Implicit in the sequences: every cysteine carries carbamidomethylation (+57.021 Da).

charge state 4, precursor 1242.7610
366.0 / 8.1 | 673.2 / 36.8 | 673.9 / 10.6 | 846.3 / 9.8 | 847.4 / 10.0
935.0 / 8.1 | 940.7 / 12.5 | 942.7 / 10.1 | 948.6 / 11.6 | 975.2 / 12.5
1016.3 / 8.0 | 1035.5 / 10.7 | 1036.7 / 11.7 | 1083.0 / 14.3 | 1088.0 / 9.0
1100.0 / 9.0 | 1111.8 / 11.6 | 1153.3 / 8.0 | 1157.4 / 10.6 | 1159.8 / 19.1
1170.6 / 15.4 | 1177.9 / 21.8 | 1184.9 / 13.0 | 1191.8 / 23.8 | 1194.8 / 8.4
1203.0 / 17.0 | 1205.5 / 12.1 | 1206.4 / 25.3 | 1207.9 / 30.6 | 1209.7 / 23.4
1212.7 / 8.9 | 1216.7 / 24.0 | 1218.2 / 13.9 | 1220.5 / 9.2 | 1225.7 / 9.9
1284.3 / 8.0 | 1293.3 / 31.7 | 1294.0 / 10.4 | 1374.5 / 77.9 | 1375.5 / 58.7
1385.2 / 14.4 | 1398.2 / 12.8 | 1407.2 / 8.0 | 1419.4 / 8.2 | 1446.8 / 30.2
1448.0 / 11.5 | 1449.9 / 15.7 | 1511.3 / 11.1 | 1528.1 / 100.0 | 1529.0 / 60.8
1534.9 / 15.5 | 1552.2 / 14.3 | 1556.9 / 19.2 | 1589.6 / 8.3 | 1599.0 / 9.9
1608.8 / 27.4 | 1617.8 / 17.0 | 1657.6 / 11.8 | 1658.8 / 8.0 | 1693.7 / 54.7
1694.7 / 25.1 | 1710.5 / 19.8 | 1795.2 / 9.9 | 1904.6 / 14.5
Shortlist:
1) KQVHEEWEEDFEEGQEYYEREEGYDEGEEEWEEIYHER, probability 90%
Mods: none | Monoisotopic mass: 4967.0179 Da | Error: -0.6 ppm | Cleavages seen: 10 of 37 | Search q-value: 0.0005
Matched peaks: 1608.8 -> b25-H2O 2+; 1710.5 -> b27 2+; 1617.8 -> b25 2+; 1534.9 -> y23 2+; 1904.6 -> b30 2+; 975.2 -> y7; 1035.5 -> y16 2+; 1599.0 -> y24 2+ or b37 3+; 846.3 -> y6; 1220.5 -> y28 3+; 1100.0 -> y17 2+; 1589.6 -> y24-H2O 2+; 1419.4 -> y10

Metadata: Protein digestion was performed with trypsin. Acquired with CID fragmentation. Fragment masses are of low resolution, good to about 0.5 m/z.